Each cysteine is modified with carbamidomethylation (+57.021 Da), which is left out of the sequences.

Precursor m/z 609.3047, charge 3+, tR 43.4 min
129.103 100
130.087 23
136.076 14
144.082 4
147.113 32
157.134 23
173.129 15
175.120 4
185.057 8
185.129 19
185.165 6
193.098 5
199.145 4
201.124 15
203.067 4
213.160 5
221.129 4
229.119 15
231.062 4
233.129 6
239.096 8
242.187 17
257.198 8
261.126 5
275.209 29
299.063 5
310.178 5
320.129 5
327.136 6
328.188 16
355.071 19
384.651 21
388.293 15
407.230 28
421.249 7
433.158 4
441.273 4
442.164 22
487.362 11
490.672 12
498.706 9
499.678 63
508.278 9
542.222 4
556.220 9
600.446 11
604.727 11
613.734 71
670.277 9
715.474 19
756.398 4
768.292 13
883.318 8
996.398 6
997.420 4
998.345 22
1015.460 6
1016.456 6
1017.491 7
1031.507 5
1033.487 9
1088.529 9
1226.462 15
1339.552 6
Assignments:
y1 +K: 147.113
y2 +K: 275.209
y3 +I: 388.293
y4 +V: 487.362
y5 +L: 600.446
y6 +D: 715.474
b2 +DD: 231.062
b5^2+ +HRD: 320.129
b6 +E: 768.292
b6^2+: 384.651
b7 +D: 883.318
b7^2+: 442.164
b8 +D: 998.345
b8^2+: 499.678
b9^2+ +I: 556.220
b10 +D: 1226.462
b10^2+: 613.734
b11 +L: 1339.552
b11^2+: 670.277
y1-H2O: 129.103
y1-NH3: 130.087
y2-H2O: 257.198
b7-H2O^2+: 433.158
b8-H2O^2+: 490.672
b10-H2O^2+: 604.727
a2: 203.067
internal LV-CO: 185.165
internal DI-CO: 201.124
internal LV: 213.160
internal DI: 229.119
internal IK: 242.187
internal DLV: 328.188
internal IDLV: 441.273
Rank 1: DDHRDEDDIDLVIKK, 99%
Modifications: none
Explained intensity: 70%
Source protein: Hypothetical (Triheme) protein (KsCSTR_28140, Q1Q0T9)
Taxon: Kuenenia stuttgartiensis
Stretches of unproven order: H3-D5

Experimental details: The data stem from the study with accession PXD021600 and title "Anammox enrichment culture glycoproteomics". Organisms in this study: Candidatus Kuenenia stuttgartensis and Candidatus Brocadia sapporoensis. Sample details: material: enrichment culture biomass. The proteins underwent trypsin digestion. Recorded with HCD fragmentation (instrument: Q Exactive).